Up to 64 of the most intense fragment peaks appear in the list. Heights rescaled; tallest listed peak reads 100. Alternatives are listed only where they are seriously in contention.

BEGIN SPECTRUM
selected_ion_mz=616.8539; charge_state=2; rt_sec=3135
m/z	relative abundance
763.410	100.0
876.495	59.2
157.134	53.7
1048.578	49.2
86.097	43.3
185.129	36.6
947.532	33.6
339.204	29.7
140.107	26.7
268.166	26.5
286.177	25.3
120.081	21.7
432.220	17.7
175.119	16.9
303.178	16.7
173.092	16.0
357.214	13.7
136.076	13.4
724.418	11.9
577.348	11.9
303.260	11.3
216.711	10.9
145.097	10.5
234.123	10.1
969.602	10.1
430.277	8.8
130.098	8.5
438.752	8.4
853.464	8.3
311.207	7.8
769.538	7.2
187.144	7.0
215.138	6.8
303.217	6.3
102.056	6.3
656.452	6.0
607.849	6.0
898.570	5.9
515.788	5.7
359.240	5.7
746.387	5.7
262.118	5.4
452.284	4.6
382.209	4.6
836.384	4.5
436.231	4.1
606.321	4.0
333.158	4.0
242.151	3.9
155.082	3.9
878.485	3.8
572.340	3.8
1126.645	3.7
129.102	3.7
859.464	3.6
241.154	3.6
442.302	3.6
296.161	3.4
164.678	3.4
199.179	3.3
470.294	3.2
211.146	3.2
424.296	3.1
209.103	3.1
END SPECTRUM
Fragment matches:
175.12,y1
303.18,y2
432.22,y3
763.41,y5
382.21,y5++
876.50,y6
438.75,y6++
947.53,y7
1048.58,y8
185.13,b2
286.18,b3
357.21,b4
470.29,b5
746.39,y5-NH3
859.46,y6-NH3
515.79,y8-H2O++
268.17,b3-H2O
339.20,b4-H2O
452.28,b5-H2O
157.13,a2
442.30,a5
607.85,precursor-H2O++
145.10,internal-TA-CO
155.08,internal-TA-H2O
173.09,internal-TA
187.14,internal-LT-CO
215.14,internal-LT
86.10,L/I immonium
102.06,E immonium
120.08,F immonium
Sequence: ALTALFK(prop)EQR (strong)
Calculated monoisotopic mass: 1231.6925 Da
Precursor mass error: +0.6 ppm
Cleavages seen: 7 of 9
Protein's organism: Homo sapiens
Residues the ladder does not order: A1-L2, F6-K7

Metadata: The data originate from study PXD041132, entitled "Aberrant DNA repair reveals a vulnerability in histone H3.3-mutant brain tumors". The sample was sourced from Homo sapiens. Experimental condition: run type: blank. The protein sample was treated with trypsin for digestion. The fragmentation method was HCD, and the measurements were made on Q Exactive HF.